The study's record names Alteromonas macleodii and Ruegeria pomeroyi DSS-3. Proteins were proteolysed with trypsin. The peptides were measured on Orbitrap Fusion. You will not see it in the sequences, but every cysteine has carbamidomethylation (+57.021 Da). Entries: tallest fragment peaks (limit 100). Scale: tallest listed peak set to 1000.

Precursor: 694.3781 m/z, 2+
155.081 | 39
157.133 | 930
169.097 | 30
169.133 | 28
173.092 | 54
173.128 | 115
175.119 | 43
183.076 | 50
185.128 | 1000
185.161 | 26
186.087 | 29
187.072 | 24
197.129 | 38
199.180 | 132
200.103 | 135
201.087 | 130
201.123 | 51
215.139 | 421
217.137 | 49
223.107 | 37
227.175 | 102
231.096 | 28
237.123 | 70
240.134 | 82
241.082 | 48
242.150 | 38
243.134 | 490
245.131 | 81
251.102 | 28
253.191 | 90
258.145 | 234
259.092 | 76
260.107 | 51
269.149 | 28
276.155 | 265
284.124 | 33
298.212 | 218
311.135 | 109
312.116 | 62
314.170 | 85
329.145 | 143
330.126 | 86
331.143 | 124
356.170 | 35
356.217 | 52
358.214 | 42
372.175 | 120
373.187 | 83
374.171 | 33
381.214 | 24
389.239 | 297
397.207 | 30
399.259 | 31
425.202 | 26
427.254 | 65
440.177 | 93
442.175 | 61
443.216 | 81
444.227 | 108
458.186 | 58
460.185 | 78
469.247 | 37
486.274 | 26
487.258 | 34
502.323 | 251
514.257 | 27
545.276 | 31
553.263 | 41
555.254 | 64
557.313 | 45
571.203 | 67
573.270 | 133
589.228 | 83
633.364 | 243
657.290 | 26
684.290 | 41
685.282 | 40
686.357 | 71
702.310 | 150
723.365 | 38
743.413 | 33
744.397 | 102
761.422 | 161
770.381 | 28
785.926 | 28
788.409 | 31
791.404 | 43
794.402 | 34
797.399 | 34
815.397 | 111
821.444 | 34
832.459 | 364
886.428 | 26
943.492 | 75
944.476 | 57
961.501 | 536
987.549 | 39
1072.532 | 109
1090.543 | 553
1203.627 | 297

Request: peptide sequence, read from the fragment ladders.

For precursor m/z 694.3781 and charge 2+: neutral mass 1386.742 Da.

For the y series, read from the C-terminus and start from water plus a proton (19.018):
y2 276.155: +257.137 = maybe E + K, or R + T; order not shown
y3 389.239: +113.084 = L/I
y4 502.323: +113.084 = L/I
y5 633.364: +131.041 = M
y6 761.422: +128.058 = Q
y7 832.459: +71.037 = A
y8 961.501: +129.042 = E
y9 1090.543: +129.042 = E
y10 1203.627: +113.084 = L/I
Delta (MH+ - last y): 184.12 = maybe A + L/I; order not shown

b series | from N-terminus | start H+ (1.007):
b2 185.128: +184.121 = maybe A + L/I; order not shown
b3 298.212: +113.084 = L/I
b4 427.254: +129.042 = E
b(n) 886.428: +459.174 = an unresolved gap

Sequence with mass gaps: <184.121>LEEAQMLL<257.137>. Leu and Ile weigh the same, so both are written L.

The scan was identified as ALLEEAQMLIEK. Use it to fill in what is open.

184.121: AL, 184.121 by calculation
257.137: EK, 257.138 by calculation
Its calculated mass is 1386.743 Da, and the precursor gives 1386.742.

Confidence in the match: firm, 99%
Ion assignments: 157.133 (a2); 173.092 (internal EA-CO); 183.076 (internal EA-H2O); 185.128 (b2); 199.180 (internal LL-CO); 200.103 (internal AQ); 201.087 (internal EA); 215.139 (internal LE-CO); 217.137 (internal ML-CO); 227.175 (internal LL); 231.096 (internal EE-CO); 241.082 (internal EE-H2O); 243.134 (internal LE); 245.131 (internal ML); 258.145 (y2-H2O); 259.092 (internal EE); 260.107 (internal QM); 276.155 (y2); 298.212 (b3); 311.135 (internal EAQ-H2O); 329.145 (internal EAQ); 330.126 (internal EEA); 331.143 (internal AQM); 356.217 (internal LLE); 358.214 (internal MLI); 372.175 (internal LEE); 373.187 (internal QML); 381.214 (y6++); 389.239 (y3); 399.259 (a4); 427.254 (b4); 443.216 (internal LEEA); 444.227 (internal AQML); 458.186 (internal EEAQ); 460.185 (internal EAQM); 486.274 (internal QMLI); 487.258 (internal MLIE); 502.323 (y4); 633.364 (y5); 743.413 (y6-H2O); 744.397 (y6-NH3); 761.422 (y6); 832.459 (y7); 886.428 (b8); 943.492 (y8-H2O); 944.476 (y8-NH3); 961.501 (y8); 1072.532 (y9-H2O); 1090.543 (y9); 1203.627 (y10)